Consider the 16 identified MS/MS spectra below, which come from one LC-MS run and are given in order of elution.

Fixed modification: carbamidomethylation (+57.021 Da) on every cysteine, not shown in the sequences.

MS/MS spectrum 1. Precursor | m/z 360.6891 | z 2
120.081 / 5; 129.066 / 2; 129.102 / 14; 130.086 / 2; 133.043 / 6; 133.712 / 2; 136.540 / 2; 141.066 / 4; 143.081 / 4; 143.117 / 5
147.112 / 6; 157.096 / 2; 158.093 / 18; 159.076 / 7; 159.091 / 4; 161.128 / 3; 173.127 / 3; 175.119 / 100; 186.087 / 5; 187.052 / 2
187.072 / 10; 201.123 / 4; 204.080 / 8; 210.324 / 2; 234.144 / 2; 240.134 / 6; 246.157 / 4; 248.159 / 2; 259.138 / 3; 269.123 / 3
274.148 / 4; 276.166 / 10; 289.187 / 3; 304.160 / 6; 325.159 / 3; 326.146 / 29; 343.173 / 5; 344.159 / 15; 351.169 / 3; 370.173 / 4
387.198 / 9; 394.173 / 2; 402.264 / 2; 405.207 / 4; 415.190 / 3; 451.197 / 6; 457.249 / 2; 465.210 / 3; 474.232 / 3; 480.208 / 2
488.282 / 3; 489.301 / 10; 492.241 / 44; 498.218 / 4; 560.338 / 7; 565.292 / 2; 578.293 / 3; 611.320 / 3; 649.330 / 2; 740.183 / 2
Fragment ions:
y1	147.11
y2	234.14
y3	394.17
y4	465.21
y5	578.29
y6	649.33
b2	143.08
y1-18	129.10
y1-17	130.09
C(cam) immonium	133.04
Ranked matches:
* AALACSK	0.90
Modifications: only the fixed ones | Calculated mass: 719.3636 Da | Precursor mass error: +0.1 ppm | Share of listed intensity explained: 10% | Neutral mass: 719.364 Da | Order taken from the database: none

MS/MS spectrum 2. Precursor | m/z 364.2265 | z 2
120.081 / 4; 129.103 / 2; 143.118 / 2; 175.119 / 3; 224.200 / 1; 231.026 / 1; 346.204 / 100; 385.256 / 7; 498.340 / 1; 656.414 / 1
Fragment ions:
y1	175.12
y3	385.26
y4	498.34
y6	656.41
Ranked matches:
* AGTLPLR	0.90
Modifications: none | Calculated mass: 726.4388 Da | Precursor mass error: -0.5 ppm | Share of listed intensity explained: 10% | Neutral mass: 726.438 Da | Order taken from the database: G2-T3, P5-L6

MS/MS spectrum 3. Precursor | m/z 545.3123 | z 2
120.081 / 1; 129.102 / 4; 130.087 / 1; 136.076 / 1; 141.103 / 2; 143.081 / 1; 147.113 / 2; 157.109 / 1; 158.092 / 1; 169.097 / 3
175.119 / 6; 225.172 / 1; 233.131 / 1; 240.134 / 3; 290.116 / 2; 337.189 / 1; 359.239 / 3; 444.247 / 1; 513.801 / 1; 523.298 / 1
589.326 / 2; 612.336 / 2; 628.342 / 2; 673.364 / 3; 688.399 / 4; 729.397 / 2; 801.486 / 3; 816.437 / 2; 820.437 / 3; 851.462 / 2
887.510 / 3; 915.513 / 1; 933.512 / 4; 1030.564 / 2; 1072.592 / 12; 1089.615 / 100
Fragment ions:
y1	175.12
y7	673.36
y7^2	337.19
y8	820.44
y9	933.51
b7	729.40
b8	816.44
b9	915.51
y1-18	157.11
y1-17	158.09
a9	887.51
parent	1089.62
F immonium	120.08
Ranked matches:
* RLFPTGGSVR	0.90
Modifications: none | Calculated mass: 1088.6091 Da | Precursor mass error: +0.9 ppm | Share of listed intensity explained: 69% | Neutral mass: 1088.610 Da | Order taken from the database: P4-G7

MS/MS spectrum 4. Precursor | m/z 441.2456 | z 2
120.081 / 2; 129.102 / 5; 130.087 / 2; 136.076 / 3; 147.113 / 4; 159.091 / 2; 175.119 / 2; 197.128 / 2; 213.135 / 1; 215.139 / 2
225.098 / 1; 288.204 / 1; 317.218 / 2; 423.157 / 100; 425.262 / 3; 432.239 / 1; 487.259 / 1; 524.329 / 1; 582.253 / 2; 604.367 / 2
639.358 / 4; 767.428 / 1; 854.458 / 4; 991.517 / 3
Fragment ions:
y1	175.12
y2	288.20
y3	425.26
y4	524.33
y5	639.36
a2	215.14
parent-18^2	432.24
Ranked matches:
* ELDVHLR	0.90
Modifications: none | Calculated mass: 880.4767 Da | Precursor mass error: -0.0 ppm | Share of listed intensity explained: 10% | Neutral mass: 880.477 Da | Order taken from the database: E1-L2
Looks chimeric with: MAEHSYSSLGLK, 3+, precursor 441.55. Ions: y1 147.11, y3 317.22, y6 604.37, y7 767.43, y8 854.46, y9 991.52

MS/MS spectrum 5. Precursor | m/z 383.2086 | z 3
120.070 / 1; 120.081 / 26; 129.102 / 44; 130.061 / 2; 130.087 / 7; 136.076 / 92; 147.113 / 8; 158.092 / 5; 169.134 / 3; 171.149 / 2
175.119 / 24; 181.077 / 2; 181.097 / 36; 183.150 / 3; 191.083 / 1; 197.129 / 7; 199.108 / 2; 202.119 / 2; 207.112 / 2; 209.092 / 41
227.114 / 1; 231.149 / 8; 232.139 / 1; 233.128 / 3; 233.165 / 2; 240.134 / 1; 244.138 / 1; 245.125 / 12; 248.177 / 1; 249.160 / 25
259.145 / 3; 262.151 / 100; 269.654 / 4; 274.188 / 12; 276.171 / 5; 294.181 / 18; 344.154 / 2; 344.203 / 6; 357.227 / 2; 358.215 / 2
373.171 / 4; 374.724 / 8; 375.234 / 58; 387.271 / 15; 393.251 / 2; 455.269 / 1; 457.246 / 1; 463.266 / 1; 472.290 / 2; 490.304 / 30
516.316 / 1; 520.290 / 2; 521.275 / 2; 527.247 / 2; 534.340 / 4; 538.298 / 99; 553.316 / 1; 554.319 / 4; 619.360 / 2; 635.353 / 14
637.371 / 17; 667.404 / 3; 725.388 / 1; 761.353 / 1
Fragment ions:
y1	175.12
y2	274.19
y3	387.27
y4	534.34
b3	373.17
b5	527.25
b7	761.35
y1-17	158.09
F immonium	120.08
Ranked matches:
* DKEPGSFIVR	0.90
Modifications: none | Calculated mass: 1146.6033 Da | Precursor mass error: +0.6 ppm | Share of listed intensity explained: 12% | Neutral mass: 1146.604 Da | Order taken from the database: D1-E3, P4-G5

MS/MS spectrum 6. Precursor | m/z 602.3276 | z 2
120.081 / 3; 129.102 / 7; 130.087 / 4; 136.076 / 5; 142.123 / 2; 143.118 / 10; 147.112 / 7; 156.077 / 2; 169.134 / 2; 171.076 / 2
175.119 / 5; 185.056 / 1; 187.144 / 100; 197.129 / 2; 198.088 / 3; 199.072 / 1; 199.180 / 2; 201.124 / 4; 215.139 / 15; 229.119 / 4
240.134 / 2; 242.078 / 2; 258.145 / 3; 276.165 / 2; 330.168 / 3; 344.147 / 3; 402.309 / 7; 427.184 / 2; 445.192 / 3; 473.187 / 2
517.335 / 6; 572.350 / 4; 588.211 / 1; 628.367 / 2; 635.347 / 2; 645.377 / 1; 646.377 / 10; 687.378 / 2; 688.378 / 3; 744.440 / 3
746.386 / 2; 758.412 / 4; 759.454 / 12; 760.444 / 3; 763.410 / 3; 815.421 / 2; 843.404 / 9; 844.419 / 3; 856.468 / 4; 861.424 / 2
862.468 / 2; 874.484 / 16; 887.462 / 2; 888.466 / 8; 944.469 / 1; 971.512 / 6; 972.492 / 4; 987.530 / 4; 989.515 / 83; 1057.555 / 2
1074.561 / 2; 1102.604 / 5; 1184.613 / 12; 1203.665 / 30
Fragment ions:
y1	147.11
y4	517.34
y5	646.38
y6	759.45
b2	229.12
b4	445.19
b8	944.47
b9	1057.56
y1-18	129.10
y1-17	130.09
y5-18	628.37
b4-18	427.18
a2	201.12
Ranked matches:
* DLSELEEKLK	0.90
Modifications: none | Calculated mass: 1202.6394 Da | Precursor mass error: +1.0 ppm | Share of listed intensity explained: 14% | Neutral mass: 1202.641 Da | Order taken from the database: D1-L2, S3-E4, E7-K8

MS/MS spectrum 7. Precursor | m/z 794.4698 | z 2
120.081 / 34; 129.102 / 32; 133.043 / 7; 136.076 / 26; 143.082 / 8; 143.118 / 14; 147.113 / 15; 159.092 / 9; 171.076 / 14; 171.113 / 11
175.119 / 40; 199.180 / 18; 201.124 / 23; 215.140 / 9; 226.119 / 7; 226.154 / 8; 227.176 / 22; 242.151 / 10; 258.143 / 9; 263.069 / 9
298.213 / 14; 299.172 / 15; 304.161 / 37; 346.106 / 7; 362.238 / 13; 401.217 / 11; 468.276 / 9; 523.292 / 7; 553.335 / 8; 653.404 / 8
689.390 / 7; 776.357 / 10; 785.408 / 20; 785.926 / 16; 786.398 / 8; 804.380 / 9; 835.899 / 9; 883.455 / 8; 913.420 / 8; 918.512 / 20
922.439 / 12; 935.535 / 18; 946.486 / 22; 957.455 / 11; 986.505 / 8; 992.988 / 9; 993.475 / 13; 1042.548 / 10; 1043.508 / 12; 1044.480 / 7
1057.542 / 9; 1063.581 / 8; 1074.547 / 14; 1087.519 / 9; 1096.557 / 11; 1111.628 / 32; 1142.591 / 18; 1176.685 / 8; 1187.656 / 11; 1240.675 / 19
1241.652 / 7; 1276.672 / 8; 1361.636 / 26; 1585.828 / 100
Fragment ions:
y1	175.12
y2	304.16
y3	401.22
y8	935.54
y8^2	468.28
y10^2	553.34
y11	1176.69
b2	171.11
b3	299.17
b7	653.40
y8-17	918.51
b6-17	523.29
a2	143.12
internal-LAG	242.15
Ranked matches:
* VAQLAGLPAPLRPER	0.99
Modifications: none | Calculated mass: 1586.9257 Da | Precursor mass error: -0.4 ppm | Share of listed intensity explained: 22% | Neutral mass: 1586.925 Da | Order taken from the database: V1-A2, G6-L7, P8-R12

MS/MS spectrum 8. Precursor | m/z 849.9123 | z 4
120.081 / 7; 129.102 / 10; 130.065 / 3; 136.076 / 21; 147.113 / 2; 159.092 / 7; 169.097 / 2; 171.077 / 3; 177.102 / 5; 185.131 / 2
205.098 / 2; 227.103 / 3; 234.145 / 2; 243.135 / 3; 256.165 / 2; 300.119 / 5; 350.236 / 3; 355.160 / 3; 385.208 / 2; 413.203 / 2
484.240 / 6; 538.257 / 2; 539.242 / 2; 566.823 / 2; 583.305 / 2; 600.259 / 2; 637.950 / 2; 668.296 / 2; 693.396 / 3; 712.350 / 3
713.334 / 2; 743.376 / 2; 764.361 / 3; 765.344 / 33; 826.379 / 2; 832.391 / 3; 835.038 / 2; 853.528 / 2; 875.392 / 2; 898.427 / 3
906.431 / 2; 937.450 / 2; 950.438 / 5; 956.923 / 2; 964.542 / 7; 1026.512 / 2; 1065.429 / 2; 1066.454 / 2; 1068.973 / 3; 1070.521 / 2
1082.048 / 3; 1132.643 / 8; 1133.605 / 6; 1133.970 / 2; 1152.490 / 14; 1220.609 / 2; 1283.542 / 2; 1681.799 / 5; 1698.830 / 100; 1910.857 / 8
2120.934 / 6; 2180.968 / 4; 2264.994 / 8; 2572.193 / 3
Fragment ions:
y1	147.11
y2	234.15
y6	693.40
y9	964.54
y11	1132.64
y11^2	566.82
b16^2	898.43
b17	1910.86
b19^2	1068.97
b20	2264.99
y1-18	129.10
b2-18^2	120.08
parent^2	1698.83
Ranked matches:
* KQGSATDNVCHLFAEHDPEQPASAIVNFVSK	0.90
Modifications: only the fixed ones | Calculated mass: 3395.6205 Da | Precursor mass error: -0.1 ppm | Share of listed intensity explained: 45% | Neutral mass: 3395.620 Da | Order taken from the database: K1-H16, P18-E19, P21-A22, S23-I25, V26-V29

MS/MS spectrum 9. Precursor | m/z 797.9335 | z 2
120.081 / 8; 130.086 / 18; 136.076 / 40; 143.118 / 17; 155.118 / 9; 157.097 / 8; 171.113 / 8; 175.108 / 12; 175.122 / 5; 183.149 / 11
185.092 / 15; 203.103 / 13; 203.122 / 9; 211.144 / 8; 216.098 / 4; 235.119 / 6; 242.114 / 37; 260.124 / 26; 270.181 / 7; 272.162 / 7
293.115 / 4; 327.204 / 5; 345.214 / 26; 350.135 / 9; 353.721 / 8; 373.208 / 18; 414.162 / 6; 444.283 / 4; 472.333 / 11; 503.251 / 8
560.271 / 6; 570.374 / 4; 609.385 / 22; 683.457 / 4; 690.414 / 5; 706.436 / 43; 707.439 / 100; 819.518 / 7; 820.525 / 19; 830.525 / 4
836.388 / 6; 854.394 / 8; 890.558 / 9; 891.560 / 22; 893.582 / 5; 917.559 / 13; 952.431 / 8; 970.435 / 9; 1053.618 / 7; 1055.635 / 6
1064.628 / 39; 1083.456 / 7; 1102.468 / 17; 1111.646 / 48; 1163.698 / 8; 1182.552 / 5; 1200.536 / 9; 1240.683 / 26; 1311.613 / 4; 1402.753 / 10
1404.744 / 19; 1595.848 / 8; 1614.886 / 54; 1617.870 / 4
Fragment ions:
y1	175.12
y5	570.37
y6	683.46
y7	830.53
y8	917.56
y9	1064.63
y10	1163.70
b4-18	414.16
b13-18	1402.75
F immonium	120.08
Ranked matches:
* ESNTVFSFLGLKPR	0.90
Modifications: none | Calculated mass: 1593.8515 Da | Precursor mass error: +0.6 ppm | Share of listed intensity explained: 11% | Neutral mass: 1593.852 Da | Order taken from the database: E1-T4, G10-P13
Looks chimeric with: TTGIVMDSGDGVTHTVPIYEGYALPHAILR, 4+, precursor 796.66. Ions: b2 203.10, b3 260.12, b4 373.21, y5 609.39, y6 706.44, y7 819.52, y8 890.56, y9 1053.62

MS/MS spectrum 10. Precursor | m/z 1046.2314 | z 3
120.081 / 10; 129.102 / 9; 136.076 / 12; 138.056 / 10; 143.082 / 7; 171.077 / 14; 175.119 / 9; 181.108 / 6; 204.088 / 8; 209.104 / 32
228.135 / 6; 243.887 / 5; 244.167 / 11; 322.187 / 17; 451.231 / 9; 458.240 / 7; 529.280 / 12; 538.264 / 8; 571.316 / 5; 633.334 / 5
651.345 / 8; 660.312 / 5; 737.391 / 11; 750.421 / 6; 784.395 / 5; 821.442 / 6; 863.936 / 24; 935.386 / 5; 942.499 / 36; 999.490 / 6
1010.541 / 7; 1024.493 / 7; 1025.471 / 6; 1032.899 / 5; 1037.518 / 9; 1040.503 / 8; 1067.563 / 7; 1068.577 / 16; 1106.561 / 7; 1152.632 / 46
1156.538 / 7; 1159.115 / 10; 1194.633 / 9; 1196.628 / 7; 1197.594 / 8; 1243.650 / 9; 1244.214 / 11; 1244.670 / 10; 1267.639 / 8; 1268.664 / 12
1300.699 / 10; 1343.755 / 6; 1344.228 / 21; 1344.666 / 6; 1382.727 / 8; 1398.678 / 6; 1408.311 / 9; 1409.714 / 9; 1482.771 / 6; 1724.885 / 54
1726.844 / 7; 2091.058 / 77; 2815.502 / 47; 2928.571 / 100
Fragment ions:
y1	175.12
y8	942.50
y10	1152.63
y12	1382.73
y23^2	1243.65
y25^2	1343.76
y26	2815.50
y27	2928.57
b2	209.10
b3	322.19
b4	451.23
b5	538.26
b6	651.35
b7	750.42
b8	821.44
b14^2	737.39
b6-18	633.33
a2	181.11
F immonium	120.08
Ranked matches:
* AHLESLVASRPSPQPLAETPIPSLPEFPR	0.90
Modifications: none | Calculated mass: 3135.6717 Da | Precursor mass error: +0.2 ppm | Share of listed intensity explained: 43% | Neutral mass: 3135.672 Da | Order taken from the database: A1-H2, S9-Q14, P15-A17, E18-T19, P20-I21, P22-P28

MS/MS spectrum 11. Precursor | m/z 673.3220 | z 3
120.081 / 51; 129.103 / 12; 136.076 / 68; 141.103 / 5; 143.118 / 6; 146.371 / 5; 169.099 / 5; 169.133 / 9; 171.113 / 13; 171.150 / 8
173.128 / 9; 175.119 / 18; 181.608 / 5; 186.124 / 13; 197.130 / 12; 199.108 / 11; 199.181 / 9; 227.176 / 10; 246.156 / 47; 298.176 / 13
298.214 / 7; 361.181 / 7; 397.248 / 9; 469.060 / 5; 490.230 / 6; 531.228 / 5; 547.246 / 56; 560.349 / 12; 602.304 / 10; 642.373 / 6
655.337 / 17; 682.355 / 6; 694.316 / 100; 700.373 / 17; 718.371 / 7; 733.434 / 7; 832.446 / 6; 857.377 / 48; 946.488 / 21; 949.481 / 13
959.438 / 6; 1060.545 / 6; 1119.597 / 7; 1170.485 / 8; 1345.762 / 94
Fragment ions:
y1	175.12
y2	246.16
y3	361.18
y4	490.23
y5	547.25
y6	694.32
y7	857.38
b2	199.11
b3	298.18
b4	397.25
b7	718.37
b9	946.49
b10	1060.55
y10-17	1170.49
b7-18	700.37
a2	171.11
internal-PV-28	169.13
internal-PV	197.13
F immonium	120.08
Y immonium	136.08
Ranked matches:
* TPVVSSFLDNTYFGEDAR	0.99
Modifications: none | Calculated mass: 2016.9429 Da | Precursor mass error: +0.6 ppm | Share of listed intensity explained: 65% | Neutral mass: 2016.944 Da | Order taken from the database: T1-P2, S5-F7, L8-D9

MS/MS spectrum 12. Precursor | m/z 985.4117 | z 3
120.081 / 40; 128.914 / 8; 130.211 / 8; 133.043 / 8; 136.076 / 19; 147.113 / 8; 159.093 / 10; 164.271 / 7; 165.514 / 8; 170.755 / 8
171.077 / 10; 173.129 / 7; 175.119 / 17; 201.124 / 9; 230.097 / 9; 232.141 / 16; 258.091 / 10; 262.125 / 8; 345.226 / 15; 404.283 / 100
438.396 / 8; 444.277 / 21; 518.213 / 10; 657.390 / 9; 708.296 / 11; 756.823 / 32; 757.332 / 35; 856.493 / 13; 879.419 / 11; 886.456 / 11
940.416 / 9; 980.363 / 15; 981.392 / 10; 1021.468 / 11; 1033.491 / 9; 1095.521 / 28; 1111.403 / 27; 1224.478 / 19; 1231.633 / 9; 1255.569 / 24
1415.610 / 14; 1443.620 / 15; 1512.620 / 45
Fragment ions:
y1	175.12
y2	232.14
y3	345.23
y10	1095.52
y11	1255.57
y12	1415.61
y12^2	708.30
y13	1512.62
y13^2	756.82
b7	980.36
b8	1111.40
b9	1224.48
y9-17	1021.47
internal-PC-28	230.10
internal-PC	258.09
F immonium	120.08
C(cam) immonium	133.04
Y immonium	136.08
y13^2 13C	757.33
Ranked matches:
* YCEHDFQMLFAPCCGSCGEFIIGR	0.90
Modifications: only the fixed ones | Calculated mass: 2953.2114 Da | Precursor mass error: +0.6 ppm | Share of listed intensity explained: 55% | Neutral mass: 2953.213 Da | Order taken from the database: Y1-Q7, F10-A11, G15-I21

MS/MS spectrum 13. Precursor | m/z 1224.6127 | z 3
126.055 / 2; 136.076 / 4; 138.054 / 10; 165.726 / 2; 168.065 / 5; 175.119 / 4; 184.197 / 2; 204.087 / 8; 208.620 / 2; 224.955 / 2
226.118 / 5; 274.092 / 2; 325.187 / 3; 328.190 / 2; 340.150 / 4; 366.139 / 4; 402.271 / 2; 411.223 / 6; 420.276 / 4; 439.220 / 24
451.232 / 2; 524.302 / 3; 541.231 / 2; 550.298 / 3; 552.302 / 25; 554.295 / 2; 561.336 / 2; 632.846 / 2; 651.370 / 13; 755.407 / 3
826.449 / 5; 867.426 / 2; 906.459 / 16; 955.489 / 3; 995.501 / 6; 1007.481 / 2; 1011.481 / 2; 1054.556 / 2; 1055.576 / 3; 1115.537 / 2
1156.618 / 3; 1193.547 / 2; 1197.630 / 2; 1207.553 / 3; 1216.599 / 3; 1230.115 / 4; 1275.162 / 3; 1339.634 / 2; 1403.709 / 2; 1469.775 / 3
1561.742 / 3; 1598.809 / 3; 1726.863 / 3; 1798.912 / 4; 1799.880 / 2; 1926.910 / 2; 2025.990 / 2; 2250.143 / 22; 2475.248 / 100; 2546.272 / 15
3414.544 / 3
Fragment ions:
y1	175.12
y5	561.34
y7	755.41
y8	826.45
y9	955.49
y10	1054.56
y16	1726.86
y21	2250.14
y24	2475.25
y25	2546.27
b3	340.15
b4	439.22
b5	552.30
b6	651.37
b10	995.50
b9-18	906.46
a4	411.22
internal-PQ	226.12
internal-PQV	325.19
internal-PGAPQ	451.23
internal-PGAPQV	550.30
Ranked matches:
* [Gln->pyro-Glu]-QVEVIVDTGAMAPGAPQVQAEEAELTVEAGHTATLR	0.90
Modifications: cyclisation to pyroglutamate on the N-terminus | Calculated mass: 3670.8149 Da | Precursor mass error: +0.4 ppm | Share of listed intensity explained: 69% | Neutral mass: 3670.816 Da | Order taken from the database: Q1-E3, D7-A10, P13-A15, P16-A20, E21-T26, G30-H31, T32-L35

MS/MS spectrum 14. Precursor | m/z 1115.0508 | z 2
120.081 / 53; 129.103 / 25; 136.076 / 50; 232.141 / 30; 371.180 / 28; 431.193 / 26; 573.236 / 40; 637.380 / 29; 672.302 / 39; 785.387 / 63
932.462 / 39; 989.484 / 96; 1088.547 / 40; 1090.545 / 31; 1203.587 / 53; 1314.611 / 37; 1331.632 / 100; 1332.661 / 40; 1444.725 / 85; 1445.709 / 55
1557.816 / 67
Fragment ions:
y2	232.14
y9	932.46
y10	989.48
y11	1088.55
y12	1203.59
y13	1331.63
y14	1444.73
y15	1557.82
b5	573.24
b6	672.30
b7	785.39
y13-17	1314.61
Ranked matches:
* SDPLCVLLQDVGGGSWAELGR	0.90
Modifications: only the fixed ones | Calculated mass: 2228.0896 Da | Precursor mass error: -1.1 ppm | Share of listed intensity explained: 67% | Neutral mass: 2228.087 Da | Order taken from the database: S1-C5, G13-L19, G20-R21

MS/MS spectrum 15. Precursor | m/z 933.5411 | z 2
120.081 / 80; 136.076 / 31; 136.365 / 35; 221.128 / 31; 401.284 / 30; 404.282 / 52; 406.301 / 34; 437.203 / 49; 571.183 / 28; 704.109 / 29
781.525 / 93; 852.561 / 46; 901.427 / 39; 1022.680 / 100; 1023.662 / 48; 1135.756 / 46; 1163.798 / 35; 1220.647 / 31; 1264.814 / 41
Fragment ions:
y3	401.28
y7	781.53
y8	852.56
y10	1022.68
y11	1135.76
y12	1264.81
b8	901.43
b4-18	437.20
F immonium	120.08
Ranked matches:
* [Gln->pyro-Glu]-QLETFELGLAPIAVILR	0.90
Modifications: cyclisation to pyroglutamate on the N-terminus | Calculated mass: 1865.0662 Da | Precursor mass error: +0.8 ppm | Share of listed intensity explained: 60% | Neutral mass: 1865.068 Da | Order taken from the database: Q1-F5, P11-V14, I15-R17

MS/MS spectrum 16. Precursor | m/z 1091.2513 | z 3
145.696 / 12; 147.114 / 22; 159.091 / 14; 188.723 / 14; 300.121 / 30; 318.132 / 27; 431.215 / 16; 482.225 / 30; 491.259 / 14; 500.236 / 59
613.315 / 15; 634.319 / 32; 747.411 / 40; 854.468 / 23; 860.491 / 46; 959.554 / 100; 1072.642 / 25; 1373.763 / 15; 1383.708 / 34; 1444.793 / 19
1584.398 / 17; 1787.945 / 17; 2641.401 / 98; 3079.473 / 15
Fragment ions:
y1	147.11
y5	634.32
y6	747.41
y7	860.49
y8	959.55
y9	1072.64
y11	1373.76
y12	1444.79
y15	1787.95
y23	2641.40
b3	318.13
b4	431.22
b3-18	300.12
b5-18	500.24
b6-18	613.32
W immonium	159.09
Ranked matches:
* TSEISIPADLDKTITELADWLVLIDQMLK	0.90
Modifications: none | Calculated mass: 3270.7309 Da | Precursor mass error: +0.4 ppm | Share of listed intensity explained: 78% | Neutral mass: 3270.732 Da | Order taken from the database: T1-E3, S5-I6, P7-I14, T15-L17, D19-W20, D25-L28

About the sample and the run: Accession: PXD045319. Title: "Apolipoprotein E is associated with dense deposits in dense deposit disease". The sample originates from Homo sapiens. Recorded for this sample: material: laser-microdissected glomeruli (FFPE kidney biopsy). Digestion enzyme: trypsin.